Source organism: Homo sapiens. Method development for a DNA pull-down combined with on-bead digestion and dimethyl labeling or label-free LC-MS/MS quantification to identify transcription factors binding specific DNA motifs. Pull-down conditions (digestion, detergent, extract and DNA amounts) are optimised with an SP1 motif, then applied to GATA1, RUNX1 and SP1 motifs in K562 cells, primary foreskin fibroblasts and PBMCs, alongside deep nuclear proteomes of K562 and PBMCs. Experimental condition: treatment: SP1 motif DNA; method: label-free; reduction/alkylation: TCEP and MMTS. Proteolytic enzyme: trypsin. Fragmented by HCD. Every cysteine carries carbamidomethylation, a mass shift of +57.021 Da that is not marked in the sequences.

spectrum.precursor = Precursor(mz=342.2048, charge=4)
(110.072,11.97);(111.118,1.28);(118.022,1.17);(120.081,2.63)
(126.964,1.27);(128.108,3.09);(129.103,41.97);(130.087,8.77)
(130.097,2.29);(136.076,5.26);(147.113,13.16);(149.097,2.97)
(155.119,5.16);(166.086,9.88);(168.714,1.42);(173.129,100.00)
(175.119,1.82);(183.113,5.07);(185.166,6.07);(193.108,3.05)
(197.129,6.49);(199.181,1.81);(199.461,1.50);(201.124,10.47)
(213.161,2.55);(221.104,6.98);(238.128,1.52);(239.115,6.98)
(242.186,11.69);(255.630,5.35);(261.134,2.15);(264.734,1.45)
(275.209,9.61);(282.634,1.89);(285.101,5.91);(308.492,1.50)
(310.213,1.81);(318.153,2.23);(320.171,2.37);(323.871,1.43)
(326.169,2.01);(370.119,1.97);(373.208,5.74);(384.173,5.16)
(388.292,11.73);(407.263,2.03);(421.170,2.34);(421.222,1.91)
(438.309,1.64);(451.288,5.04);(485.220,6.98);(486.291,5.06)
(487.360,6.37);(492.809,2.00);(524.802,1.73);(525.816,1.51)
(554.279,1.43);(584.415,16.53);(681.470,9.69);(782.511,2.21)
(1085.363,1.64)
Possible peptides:
- SLVM[+15.9949]HTPPVLKK | 0.99
Formula: C62H108N16O16S | Error: +3.7 ppm | Share of listed intensity explained: 78% | Bonds covered: 8 of 11 | Source protein: Proliferation marker protein Ki-67 (MKI67, P46013) | Residues the ladder does not order: S1-L2, V3-H5
Fragment ions: 173.13 = a2, 129.10 = y1-H2O, 584.42 = y5, 147.11 = y1, 110.07 = H immonium, 388.29 = y3, 242.19 = internal LK, 201.12 = b2, 681.47 = y6, 275.21 = y2, 130.09 = y1-NH3, 239.12 = internal HT, 485.22 = internal VM[+15.9949]HT, 221.10 = internal HT-H2O, 197.13 = internal PV, 487.36 = y4, 185.17 = internal LV-CO, 285.10 = internal M[+15.9949]H, 384.17 = internal VM[+15.9949]H, 183.11 = b2-H2O, 451.29 = y8-H2O(2+), 213.16 = internal LV, 782.51 = y7, 407.26 = internal PPVL, 310.21 = internal PVL, 524.80 = y9-H2O(2+), 438.31 = internal PVLK